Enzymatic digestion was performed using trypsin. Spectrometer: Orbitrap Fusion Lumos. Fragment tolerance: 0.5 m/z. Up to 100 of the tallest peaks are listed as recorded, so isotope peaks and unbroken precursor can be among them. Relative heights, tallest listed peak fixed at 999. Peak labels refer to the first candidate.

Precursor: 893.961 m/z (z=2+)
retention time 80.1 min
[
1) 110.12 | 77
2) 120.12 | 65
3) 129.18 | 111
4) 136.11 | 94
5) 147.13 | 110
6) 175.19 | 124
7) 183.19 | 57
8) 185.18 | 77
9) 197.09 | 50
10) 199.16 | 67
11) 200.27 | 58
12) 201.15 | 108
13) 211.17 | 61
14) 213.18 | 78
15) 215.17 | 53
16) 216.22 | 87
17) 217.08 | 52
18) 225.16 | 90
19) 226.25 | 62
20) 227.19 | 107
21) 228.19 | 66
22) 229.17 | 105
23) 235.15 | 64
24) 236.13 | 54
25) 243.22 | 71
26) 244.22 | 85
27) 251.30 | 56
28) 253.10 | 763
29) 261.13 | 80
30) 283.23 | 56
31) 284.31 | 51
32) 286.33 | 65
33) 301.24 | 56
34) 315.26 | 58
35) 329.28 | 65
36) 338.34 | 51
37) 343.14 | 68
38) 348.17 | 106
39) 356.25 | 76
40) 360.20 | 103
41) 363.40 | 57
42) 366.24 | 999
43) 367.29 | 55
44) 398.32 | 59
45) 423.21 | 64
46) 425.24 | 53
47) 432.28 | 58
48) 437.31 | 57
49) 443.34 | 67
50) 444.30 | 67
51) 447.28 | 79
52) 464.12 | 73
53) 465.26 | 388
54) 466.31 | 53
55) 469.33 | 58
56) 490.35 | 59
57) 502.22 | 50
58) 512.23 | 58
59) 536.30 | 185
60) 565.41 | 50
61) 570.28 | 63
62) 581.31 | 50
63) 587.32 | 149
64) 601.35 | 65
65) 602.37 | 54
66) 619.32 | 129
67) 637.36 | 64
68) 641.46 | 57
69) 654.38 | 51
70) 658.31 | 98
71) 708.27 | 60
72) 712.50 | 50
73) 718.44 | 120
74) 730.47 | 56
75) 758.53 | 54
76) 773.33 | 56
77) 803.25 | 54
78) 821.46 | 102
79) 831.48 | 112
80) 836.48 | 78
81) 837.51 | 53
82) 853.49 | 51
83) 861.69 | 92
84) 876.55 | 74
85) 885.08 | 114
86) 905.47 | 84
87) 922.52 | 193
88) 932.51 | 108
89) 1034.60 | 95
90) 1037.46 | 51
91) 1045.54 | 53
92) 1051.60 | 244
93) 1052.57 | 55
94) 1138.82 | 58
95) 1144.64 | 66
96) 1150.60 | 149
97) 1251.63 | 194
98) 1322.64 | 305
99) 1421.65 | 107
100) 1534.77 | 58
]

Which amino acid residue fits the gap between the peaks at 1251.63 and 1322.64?
The match is alanine (A): gap 71.01, residue mass 71.04.

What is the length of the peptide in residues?
Residue count: 16.

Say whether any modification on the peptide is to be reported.
Nope.

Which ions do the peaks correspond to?
175.19 y1
490.35 y4
587.32 y5
658.31 y6
821.46 y7
922.52 y8
1051.60 y9
1150.60 y10
1251.63 y11
1322.64 y12
1421.65 y13
1534.77 y14
836.48 y15++
253.10 b2
366.24 b3
465.26 b4
536.30 b5
637.36 b6
229.17 y2-NH3
360.20 y3-NH3
570.28 y5-NH3
905.47 y8-NH3
1034.60 y9-NH3
235.15 b2-H2O
348.17 b3-H2O
447.28 b4-H2O
619.32 b6-H2O
718.44 b7-H2O
225.16 a2
338.34 a3
437.31 a4
885.08 parent-H2O++
110.12 imm H
136.11 imm Y
367.29 b3 13C
466.31 b4 13C
1052.57 y9 13C

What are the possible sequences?
DHLVATVETYAPLMAR
Confidence: 0.99

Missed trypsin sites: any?
No.

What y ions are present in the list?
y1, y4, y5, y6, y7, y8, y9, y10, y11, y12, y13, y14 and y15.